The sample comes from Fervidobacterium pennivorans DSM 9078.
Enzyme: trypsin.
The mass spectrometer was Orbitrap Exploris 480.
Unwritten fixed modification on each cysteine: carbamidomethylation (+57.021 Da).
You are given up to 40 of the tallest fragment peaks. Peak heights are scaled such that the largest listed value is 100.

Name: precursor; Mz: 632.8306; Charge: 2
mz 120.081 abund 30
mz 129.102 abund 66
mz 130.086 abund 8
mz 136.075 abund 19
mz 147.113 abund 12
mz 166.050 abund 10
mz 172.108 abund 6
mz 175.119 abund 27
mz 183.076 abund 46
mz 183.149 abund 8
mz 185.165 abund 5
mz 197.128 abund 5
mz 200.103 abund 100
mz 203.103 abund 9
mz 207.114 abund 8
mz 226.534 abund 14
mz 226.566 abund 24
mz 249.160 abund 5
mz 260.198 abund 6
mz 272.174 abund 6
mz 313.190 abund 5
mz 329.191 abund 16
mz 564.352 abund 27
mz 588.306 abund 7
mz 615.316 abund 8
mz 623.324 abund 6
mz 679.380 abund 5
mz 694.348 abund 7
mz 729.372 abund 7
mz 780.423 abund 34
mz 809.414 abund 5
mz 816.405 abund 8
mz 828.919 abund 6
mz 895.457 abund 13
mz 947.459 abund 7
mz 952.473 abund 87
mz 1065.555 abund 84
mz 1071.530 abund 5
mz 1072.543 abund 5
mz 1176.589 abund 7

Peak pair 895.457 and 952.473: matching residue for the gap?
The spacing comes out at 57.016. That corresponds to glycine (G), residue mass 57.021.

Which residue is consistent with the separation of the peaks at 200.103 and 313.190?
The observed gap, 113.087, agrees with the residue mass of leucine or isoleucine (L/I), 113.084.

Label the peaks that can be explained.
175.12: y1, 564.35: y4, 679.38: y5, 780.42: y6, 895.46: y7, 952.47: y8, 1065.56: y9, 200.10: b2, 313.19: b3, 1176.59: y10-NH3, 588.31: y10-H2O²⁺, 183.08: b2-NH3, 1072.54: b10-H2O, 172.11: a2, 136.08: Imm-Y

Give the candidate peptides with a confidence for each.
AQIGDTDYLLR
ID confidence: confident

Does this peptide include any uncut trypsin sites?
There are none.

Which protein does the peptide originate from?
Uncharacterized protein (Ferpe_1916, H9UEM2), residues 232 to 242.

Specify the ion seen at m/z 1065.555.
The ion y9 accounts for m/z 1065.555: the last 9 residues (IGDTDYLLR), charge 1+.